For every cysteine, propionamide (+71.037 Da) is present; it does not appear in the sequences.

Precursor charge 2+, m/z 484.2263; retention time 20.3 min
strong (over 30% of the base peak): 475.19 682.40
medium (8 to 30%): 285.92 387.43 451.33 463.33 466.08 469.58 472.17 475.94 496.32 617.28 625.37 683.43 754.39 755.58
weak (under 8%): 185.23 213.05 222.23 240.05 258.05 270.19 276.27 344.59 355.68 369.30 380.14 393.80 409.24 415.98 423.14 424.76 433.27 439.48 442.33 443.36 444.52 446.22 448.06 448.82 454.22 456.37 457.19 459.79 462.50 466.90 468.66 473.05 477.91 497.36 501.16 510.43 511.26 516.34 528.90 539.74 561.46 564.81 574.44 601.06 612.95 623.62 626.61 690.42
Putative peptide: DGIGEGYTR - 99%
Mods: none | Theoretical neutral mass: 966.4407 Da | Error: -2.7 ppm | Cleavages seen: 4 of 8 | Protein: V-type ATP synthase beta chain (atpB, A0A4P9C7M2) | Taxon: Eubacterium maltosivorans
Identified fragments:
276.27: y(2) +TR
496.32: y(4) +GY
625.37: y(5) +E
682.40: y(6) +G
472.17: b(5)
454.22: b(5)-H2O
511.26: b(6)-H2O
475.19: parent-H2O++
473.05: b(5) isotope
497.36: y(4) isotope
683.43: y(6) isotope

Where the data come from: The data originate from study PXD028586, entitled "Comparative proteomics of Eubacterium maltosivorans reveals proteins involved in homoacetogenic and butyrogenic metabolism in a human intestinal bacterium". The sample derives from Eubacterium maltosivorans. Conditions of this sample: material: cells; time: late exponential phase. Peptides were generated by digestion with trypsin. Peptides were fragmented with CID and the spectra were recorded on LTQ Orbitrap. Expect fragment mass errors of up to 0.5 m/z.